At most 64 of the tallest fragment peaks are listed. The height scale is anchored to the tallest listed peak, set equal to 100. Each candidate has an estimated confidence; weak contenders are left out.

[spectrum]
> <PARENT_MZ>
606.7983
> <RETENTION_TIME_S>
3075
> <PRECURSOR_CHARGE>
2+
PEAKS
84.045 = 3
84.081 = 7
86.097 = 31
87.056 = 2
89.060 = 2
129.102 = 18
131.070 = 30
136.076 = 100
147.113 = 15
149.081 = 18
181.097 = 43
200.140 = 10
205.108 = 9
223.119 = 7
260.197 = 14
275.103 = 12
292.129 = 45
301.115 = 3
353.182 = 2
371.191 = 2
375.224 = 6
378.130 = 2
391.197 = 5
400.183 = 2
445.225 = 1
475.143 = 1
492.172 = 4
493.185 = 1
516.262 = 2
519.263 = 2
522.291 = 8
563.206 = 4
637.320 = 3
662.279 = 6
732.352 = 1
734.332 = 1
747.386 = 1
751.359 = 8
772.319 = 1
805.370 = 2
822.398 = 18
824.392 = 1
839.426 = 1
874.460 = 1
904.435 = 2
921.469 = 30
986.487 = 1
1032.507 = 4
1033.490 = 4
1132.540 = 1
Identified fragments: 147.113 [y(1) +K], 260.197 [y(2) +I], 375.224 [y(3) +D], 522.291 [y(4) +F], 637.320 [y(5) +D], 751.359 [y(6) +N], 822.398 [y(7) +A], 921.469 [y(8) +V], 292.129 [b(2) +YQ], 391.197 [b(3) +V], 129.102 [y(1)-H2O], 734.332 [y(6)-NH3], 805.370 [y(7)-NH3], 904.435 [y(8)-NH3], 1032.507 [y(9)-NH3], 516.262 [y(9)-H2O^2+], 275.103 [b(2)-NH3], 301.115 [internal-AND], 378.130 [internal-DFD], 400.183 [internal-VAND], 492.172 [internal-NDFD], 84.045 [immonium Q-NH3], 84.081 [immonium K-NH3], 86.097 [immonium L/I], 87.056 [immonium N], 136.076 [immonium Y]
Peptide candidates:
- YQVANDFDIK	0.99
Modified residues: none; Elemental formula: C55H81N13O18; Monoisotopic mass: 1211.5823 Da; Mass error: -0.2 ppm; Explained intensity: 70%; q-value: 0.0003; Residues the ladder does not order: Y1-Q2

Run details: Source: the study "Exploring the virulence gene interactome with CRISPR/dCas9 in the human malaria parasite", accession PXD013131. organism=Plasmodium falciparum 3D7. Formaldehyde cross-linked ring-stage parasites, nuclear chromatin sonicated, anti-HA immunoprecipitation of dCas9-3HA, on-bead trypsin/LysC digestion, C18 StageTip desalting; nanoLC-MS/MS data-dependent label-free on Q Exactive HF-X. The sample: strain: 3D7. The protease here was trypsin. Instrument: Q Exactive HF-X (fragmentation by HCD).